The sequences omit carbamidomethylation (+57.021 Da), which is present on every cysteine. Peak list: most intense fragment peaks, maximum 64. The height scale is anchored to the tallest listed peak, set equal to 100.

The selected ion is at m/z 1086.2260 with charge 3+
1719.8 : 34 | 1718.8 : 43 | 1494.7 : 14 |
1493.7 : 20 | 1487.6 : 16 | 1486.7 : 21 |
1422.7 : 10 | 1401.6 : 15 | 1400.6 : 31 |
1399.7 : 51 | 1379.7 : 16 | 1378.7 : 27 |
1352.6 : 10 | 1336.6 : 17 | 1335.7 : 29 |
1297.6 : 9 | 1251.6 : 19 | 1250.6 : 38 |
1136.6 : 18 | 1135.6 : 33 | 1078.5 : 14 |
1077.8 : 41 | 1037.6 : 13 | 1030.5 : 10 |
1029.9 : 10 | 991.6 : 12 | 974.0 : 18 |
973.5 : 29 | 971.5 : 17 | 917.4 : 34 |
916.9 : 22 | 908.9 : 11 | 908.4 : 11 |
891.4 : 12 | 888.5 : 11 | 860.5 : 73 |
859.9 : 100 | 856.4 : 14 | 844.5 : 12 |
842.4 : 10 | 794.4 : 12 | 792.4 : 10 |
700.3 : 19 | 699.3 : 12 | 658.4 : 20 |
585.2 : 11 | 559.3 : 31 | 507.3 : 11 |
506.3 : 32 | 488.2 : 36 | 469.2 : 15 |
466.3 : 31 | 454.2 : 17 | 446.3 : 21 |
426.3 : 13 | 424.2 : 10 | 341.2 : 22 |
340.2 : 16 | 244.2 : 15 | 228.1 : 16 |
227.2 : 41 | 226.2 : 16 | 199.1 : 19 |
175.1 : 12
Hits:
1) KYTLPPGVDPTQVSSSLSPE[Methyl]GTLTVEAPM[Oxidation]PK (0.75)
2) KYTLPPGVDPTQVSSSLSPEGTLTVE[Methyl]APM[Oxidation]PK (0.05)
Ions assigned, taking the likeliest candidate: 226.2 -> y2-H2O; 244.2 -> y2; 488.2 -> y4; 506.3 -> b4; 507.3 -> b4 isotope; 559.3 -> y5; 585.2 -> b11^2 or b5-H2O; 700.3 -> b6 or y13^2; 856.4 -> b8; 888.5 -> y8; 971.5 -> b9; 1077.8 -> b21^2; 1250.6 -> y24^2; 1297.6 -> b12; 1378.7 -> b13-H2O; 1399.7 -> y13; 1400.6 -> y13 isotope; 1486.7 -> y14; 1487.6 -> y14 isotope

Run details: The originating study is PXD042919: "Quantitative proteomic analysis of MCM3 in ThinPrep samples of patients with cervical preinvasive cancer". This sample is of Homo sapiens origin. The sample: material: cervical cytology cells (ThinPrep liquid-based sample); method: Orbitrap Fusion Lumos, DDA. Peptides were produced with trypsin as the protease. The fragment scans are low resolution (about ±0.5 m/z).